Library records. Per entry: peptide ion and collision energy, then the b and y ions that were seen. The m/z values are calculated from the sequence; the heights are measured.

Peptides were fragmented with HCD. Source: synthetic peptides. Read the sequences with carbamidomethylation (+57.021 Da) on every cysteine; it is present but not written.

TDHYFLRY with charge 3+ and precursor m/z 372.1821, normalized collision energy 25
[182.0812, 2] y1
[226.1368, 1] y3(2+)
[299.6710, 1] y4(2+)
[338.1823, 23] y2
[354.1408, 11] b3
[449.7321, 24] y6(2+)
[451.2664, 59] y3
[467.2325, 2] b7(2+)
[507.2456, 100] y7(2+)
[517.2042, 6] b4
[598.3348, 43] y4
[664.2725, 3] b5
[761.3981, 53] y5

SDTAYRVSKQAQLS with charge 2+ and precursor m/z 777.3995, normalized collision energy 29
[106.0499, 17] y1
[203.0663, 46] b2
[219.1339, 17] y2
[304.1139, 50] b3
[347.1925, 12] y3
[375.1510, 21] b4
[568.7884, 29] b10(2+)
[604.3069, 54] b11(2+)
[625.8462, 17] y11(2+)
[668.3362, 100] b12(2+)
[676.3701, 67] y12(2+)
[694.3155, 54] b6
[724.8782, 96] b13(2+)
[793.3839, 42] b7
[880.4159, 71] b8
[1008.5109, 71] b9
[1136.5695, 46] b10
[1179.6481, 29] y10
[1207.6066, 54] b11

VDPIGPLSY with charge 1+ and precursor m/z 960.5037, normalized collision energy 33
[182.0812, 6] y1
[215.1026, 6] b2
[269.1132, 39] y2
[312.1554, 54] b3
[382.1973, 8] y3
[425.2395, 12] b4
[479.2500, 94] y4
[482.2609, 37] b5
[536.2715, 93] y5
[579.3137, 6] b6
[649.3555, 8] y6
[692.3978, 18] b7
[746.4083, 100] y7
[779.4298, 14] b8

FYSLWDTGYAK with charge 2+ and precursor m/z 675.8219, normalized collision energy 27
[147.1128, 3] y1
[218.1499, 5] y2
[311.1390, 46] b2
[381.2133, 4] y3
[398.1711, 27] b3
[420.6980, 2] y7(2+)
[438.2347, 7] y4
[477.2400, 2] y8(2+)
[511.2551, 2] b4
[539.2824, 17] y5
[602.2877, 2] y10(2+)
[654.3093, 29] y6
[697.3344, 2] b5
[840.3887, 62] y7
[953.4727, 22] y8
[1040.5048, 100] y9
[1203.5681, 8] y10

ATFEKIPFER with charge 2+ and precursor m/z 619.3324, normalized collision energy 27
[173.0921, 7] b2
[175.1190, 10] y1
[320.1605, 3] b3
[395.2345, 5] y6(2+)
[449.2031, 15] b4
[451.2299, 2] y3
[459.7558, 5] y7(2+)
[533.2900, 49] y8(2+)
[548.2827, 100] y4
[577.2980, 9] b5
[583.8138, 23] y9(2+)
[661.3668, 49] y5
[690.3821, 31] b6
[787.4349, 1] b7
[789.4617, 38] y6
[918.5043, 26] y7
[1063.5459, 3] b9
[1065.5728, 14] y8

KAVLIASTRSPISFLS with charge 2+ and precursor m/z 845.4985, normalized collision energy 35
[106.0499, 2] y1
[200.1394, 23] b2
[219.1339, 16] y2
[299.2078, 46] b3
[412.2918, 66] b4
[514.3166, 10] b10(2+)
[525.3759, 34] b5
[562.8430, 10] b11(2+)
[596.4130, 11] b6
[619.3850, 11] b12(2+)
[662.9010, 28] b13(2+)
[683.4450, 3] b7
[736.4352, 22] b14(2+)
[792.9772, 10] b15(2+)
[906.5043, 7] y8
[940.5938, 8] b9
[1007.5520, 15] y9
[1027.6259, 8] b10
[1094.5841, 43] y10
[1165.6212, 100] y11
[1237.7627, 9] b12
[1278.7052, 61] y12
[1324.7947, 5] b13
[1391.7893, 30] y13
[1490.8577, 13] y14
[1561.8948, 8] y15